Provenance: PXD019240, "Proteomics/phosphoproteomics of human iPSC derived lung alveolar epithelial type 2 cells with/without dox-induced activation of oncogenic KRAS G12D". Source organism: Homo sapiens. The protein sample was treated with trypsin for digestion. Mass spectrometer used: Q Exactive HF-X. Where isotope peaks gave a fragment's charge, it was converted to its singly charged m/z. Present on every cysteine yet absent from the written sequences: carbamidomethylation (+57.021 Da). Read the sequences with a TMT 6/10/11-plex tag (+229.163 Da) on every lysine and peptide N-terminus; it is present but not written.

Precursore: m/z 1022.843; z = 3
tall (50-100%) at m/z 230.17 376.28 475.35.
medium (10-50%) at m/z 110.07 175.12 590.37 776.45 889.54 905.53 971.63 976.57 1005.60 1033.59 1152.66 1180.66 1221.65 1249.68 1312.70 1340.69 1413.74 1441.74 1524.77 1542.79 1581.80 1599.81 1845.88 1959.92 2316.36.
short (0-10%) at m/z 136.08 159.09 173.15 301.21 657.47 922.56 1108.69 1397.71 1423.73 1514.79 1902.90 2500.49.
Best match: AKCSQFCTTGMDGGMSIWDVK (prob. 0.99)
Formula: C123[13C]12H215N30[15N]3O39S4 | Intensity explained: 86% | Bond coverage: 17 of 20 | Protein: Actin-related protein 2/3 complex subunit 1B (ARPC1B, O15143) | Species: Homo sapiens | Order taken from the database: K2-S4, M11-D12
Matched peaks: imm(W) 159.09 | whole tag 230.17 | b1+ 301.21 | y1+ 376.28 | y2+ 475.35 | y3+ 590.37 | y4+ 776.45 | y5+ 889.54 | b4+ 905.53 | y6+ 976.57 | a5+ 1005.60 | b5+ 1033.59 | a6+ 1152.66 | b6+ 1180.66 | y9+ 1221.65 | a7+ 1312.70 | b7+ 1340.69 | a8+ 1413.74 | b8-H2O+ 1423.73 | b8+ 1441.74 | a9+ 1514.79 | b9-H2O+ 1524.77 | b9+ 1542.79 | b10-H2O+ 1581.80 | b10+ 1599.81 | b12+ 1845.88 | b13+ 1902.90 | b14+ 1959.92